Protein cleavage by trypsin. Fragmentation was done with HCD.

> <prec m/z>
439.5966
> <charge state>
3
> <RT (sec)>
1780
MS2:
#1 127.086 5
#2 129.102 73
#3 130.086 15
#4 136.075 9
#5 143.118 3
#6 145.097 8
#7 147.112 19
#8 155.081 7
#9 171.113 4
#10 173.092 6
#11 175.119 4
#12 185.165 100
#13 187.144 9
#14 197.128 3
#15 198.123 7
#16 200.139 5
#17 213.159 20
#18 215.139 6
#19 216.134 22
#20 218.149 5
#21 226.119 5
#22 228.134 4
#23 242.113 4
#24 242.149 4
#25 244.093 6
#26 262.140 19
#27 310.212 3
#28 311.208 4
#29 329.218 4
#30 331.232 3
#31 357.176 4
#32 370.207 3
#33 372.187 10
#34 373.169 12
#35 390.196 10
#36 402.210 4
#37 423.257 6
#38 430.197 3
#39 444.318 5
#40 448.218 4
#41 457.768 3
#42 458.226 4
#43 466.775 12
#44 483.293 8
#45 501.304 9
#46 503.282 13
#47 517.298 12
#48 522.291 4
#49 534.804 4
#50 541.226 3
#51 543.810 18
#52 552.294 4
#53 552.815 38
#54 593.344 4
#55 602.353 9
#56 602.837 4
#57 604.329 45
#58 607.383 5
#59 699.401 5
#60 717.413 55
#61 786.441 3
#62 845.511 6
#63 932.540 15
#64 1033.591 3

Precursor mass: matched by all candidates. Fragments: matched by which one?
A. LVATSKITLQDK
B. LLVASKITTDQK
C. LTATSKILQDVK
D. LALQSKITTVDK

It's A: LVATSKITLQDK.

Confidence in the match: near certain, 99%
What each peak is: 129.102 = y1-H2O; 130.086 = y1-NH3; 143.118 = int. VA-CO; 145.097 = int. AT-CO; 147.112 = y1; 155.081 = int. AT-H2O; 171.113 = int. VA; 173.092 = int. AT; 185.165 = a2; 187.144 = int. IT-CO; 197.128 = int. IT-H2O; 198.123 = int. SK-H2O; 213.159 = b2; 215.139 = int. IT; 216.134 = int. SK; 242.149 = int. LQ; 244.093 = int. QD; 262.140 = y2; 311.208 = int. SKI-H2O; 329.218 = int. SKI; 357.176 = int. LQD; 372.187 = y3-H2O; 373.169 = y3-NH3; 390.196 = y3; 423.257 = y7²⁺; 457.768 = y8-H2O²⁺; 458.226 = int. TLQD; 466.775 = y8²⁺; 503.282 = y4; 517.298 = y9²⁺; 543.810 = y10-H2O²⁺; 552.815 = y10²⁺; 593.344 = y11-H2O²⁺; 602.353 = y11²⁺; 604.329 = y5; 699.401 = y6-H2O; 717.413 = y6; 845.511 = y7; 932.540 = y8; 1033.591 = y9